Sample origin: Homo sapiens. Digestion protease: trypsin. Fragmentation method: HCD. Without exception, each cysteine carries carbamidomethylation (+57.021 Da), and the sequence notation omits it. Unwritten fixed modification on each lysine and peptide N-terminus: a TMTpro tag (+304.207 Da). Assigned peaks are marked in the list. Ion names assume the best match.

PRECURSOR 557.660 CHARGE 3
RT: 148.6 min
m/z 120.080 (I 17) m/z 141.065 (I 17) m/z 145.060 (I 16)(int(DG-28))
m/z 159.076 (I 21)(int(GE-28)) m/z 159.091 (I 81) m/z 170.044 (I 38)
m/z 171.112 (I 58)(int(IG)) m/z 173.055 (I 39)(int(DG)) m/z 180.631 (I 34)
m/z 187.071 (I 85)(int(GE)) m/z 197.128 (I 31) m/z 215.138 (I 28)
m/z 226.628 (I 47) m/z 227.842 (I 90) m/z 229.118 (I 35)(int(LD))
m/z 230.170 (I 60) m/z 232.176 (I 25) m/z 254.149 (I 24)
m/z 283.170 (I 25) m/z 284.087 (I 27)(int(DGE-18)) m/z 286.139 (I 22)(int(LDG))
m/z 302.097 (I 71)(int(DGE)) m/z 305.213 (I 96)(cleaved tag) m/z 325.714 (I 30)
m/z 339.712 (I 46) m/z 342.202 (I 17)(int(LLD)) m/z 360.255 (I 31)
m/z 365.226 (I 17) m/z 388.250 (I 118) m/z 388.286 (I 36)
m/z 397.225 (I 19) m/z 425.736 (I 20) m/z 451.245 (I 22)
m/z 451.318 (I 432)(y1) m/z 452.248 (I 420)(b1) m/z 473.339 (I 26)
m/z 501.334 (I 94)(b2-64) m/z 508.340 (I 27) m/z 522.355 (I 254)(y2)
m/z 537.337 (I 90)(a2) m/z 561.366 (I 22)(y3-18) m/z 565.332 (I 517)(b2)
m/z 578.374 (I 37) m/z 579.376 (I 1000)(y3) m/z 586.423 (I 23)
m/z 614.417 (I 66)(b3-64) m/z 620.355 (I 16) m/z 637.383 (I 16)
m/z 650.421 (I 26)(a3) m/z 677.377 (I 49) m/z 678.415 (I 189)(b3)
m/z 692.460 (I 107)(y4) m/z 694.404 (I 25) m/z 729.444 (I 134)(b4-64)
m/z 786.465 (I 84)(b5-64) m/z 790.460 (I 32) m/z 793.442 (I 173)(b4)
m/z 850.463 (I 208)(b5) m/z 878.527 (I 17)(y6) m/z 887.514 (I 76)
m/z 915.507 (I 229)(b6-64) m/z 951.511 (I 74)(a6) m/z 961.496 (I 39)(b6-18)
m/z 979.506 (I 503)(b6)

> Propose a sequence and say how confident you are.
{"M[Oxidation]LLDGEIGAK": 0.99}